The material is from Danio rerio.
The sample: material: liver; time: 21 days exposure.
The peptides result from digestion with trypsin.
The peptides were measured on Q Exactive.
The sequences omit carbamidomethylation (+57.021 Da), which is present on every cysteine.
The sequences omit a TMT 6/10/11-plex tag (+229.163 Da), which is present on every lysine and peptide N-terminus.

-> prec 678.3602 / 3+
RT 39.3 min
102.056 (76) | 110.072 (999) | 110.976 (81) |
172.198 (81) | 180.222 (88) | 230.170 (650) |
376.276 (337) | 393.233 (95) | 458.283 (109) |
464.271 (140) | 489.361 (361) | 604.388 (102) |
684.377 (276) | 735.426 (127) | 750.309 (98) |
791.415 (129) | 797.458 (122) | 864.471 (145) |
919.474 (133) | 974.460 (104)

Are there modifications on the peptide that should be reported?
No, there is none to report.

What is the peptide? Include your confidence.
YAPTEAGLHEMDIK
Estimated confidence: high, 99%
Other possibilities: n/a

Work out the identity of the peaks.
Imm-E (102.056), Imm-H (110.072), intact tag (230.170), y1 (376.276), b1 (393.233), b2 (464.271), y2 (489.361), y3 (604.388), y4 (735.426), b5 (791.415), y5 (864.471), b7 (919.474)

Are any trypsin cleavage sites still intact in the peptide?
None were missed.

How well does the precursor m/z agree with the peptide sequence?
Calculation gives m/z 678.3641, hence an error of -5.8 ppm.